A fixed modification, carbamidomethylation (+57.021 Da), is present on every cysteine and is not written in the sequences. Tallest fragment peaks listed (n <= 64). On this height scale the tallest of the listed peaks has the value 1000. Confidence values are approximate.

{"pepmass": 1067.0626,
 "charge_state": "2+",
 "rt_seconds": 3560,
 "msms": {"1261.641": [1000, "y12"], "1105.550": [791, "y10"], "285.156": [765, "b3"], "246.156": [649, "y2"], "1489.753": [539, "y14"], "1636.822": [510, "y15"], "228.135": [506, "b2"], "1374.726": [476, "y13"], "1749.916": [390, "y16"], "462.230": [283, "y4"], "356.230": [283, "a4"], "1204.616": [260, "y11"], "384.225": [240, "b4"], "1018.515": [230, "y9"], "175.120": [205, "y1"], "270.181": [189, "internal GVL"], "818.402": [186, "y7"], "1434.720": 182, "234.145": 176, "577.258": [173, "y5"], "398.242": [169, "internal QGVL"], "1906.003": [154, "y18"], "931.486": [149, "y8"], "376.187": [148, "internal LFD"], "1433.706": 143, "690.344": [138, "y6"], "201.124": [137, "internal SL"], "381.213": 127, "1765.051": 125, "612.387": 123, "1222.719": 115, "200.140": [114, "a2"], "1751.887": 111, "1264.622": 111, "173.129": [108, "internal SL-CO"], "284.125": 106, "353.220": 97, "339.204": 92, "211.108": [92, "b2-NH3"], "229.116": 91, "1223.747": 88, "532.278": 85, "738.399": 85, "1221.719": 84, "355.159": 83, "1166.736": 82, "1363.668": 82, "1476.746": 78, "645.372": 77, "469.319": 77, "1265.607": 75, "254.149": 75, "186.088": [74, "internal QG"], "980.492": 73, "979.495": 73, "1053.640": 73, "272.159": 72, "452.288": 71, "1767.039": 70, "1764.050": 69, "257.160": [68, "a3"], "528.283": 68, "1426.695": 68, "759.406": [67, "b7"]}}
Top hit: VQGVLFDLGVSSLQLDTDAR
ID confidence: high
Mods: none | Elemental formula: C93H153N25O32 | Calculated monoisotopic mass: 2132.1113 Da | Share of listed intensity explained: 74% | Bond coverage: 17 of 19 | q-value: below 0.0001 | Order taken from the database: V1-Q2, T17-D18

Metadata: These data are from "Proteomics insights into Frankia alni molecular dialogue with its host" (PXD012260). The sample under study is from Frankia alni ACN14a. The sample: strain: ACN14a. The peptides result from digestion with trypsin. Instrument of acquisition: Q Exactive.